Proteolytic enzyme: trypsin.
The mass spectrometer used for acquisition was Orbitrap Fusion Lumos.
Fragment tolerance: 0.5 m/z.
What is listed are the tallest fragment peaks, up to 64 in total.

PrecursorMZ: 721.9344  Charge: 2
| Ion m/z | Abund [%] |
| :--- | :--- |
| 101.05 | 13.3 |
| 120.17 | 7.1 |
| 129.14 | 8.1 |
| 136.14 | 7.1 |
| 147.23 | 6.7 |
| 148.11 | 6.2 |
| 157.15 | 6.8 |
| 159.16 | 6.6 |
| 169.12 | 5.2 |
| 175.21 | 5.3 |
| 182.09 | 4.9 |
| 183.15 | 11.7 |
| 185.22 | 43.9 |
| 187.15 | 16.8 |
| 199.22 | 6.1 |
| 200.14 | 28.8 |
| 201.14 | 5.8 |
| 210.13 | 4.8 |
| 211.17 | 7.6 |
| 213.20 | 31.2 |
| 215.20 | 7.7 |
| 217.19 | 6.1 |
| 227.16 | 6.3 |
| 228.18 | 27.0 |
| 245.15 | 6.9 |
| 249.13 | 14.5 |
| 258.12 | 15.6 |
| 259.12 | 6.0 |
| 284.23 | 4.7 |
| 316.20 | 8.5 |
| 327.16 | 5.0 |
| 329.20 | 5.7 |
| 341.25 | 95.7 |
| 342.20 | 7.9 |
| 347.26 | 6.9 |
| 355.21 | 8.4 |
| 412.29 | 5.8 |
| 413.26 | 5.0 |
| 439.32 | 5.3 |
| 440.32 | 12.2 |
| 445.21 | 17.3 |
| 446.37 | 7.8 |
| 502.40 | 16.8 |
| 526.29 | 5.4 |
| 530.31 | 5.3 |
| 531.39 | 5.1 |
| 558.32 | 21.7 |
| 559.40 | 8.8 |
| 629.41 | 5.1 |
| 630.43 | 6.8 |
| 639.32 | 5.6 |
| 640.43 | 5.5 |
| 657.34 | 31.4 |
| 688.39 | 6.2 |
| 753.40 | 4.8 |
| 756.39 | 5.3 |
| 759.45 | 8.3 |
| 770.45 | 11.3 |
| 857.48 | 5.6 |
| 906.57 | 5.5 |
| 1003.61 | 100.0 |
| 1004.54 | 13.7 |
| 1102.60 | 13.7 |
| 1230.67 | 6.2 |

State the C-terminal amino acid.
The residue is lysine (K).

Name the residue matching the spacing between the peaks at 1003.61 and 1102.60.
They sit 98.99 apart, and that matches valine (V) (residue mass 99.07).

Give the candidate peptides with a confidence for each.
IVQVPFAELVLSK - firm

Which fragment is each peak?
120.17: imm. F; 129.14: y1-H2O; 147.23: y1; 185.22: a2; 213.20: b2; 217.19: y2-NH3; 329.20: y3-H2O; 341.25: b3; 347.26: y3; 412.29: a4; 440.32: b4; 446.37: y4; 502.40: y9++; 559.40: y5; 688.39: y6; 759.45: y7; 906.57: y8; 1003.61: y9; 1004.54: y9 13C; 1102.60: y10; 1230.67: y11

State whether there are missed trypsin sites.
None.

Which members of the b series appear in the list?
b2, b3 and b4.

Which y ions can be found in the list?
y1, y3, y4, y5, y6, y7, y8, y9, y10 and y11.

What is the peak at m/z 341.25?
The m/z 341.25 peak is b3, meaning the first 3 residues (IVQ), charge 1+.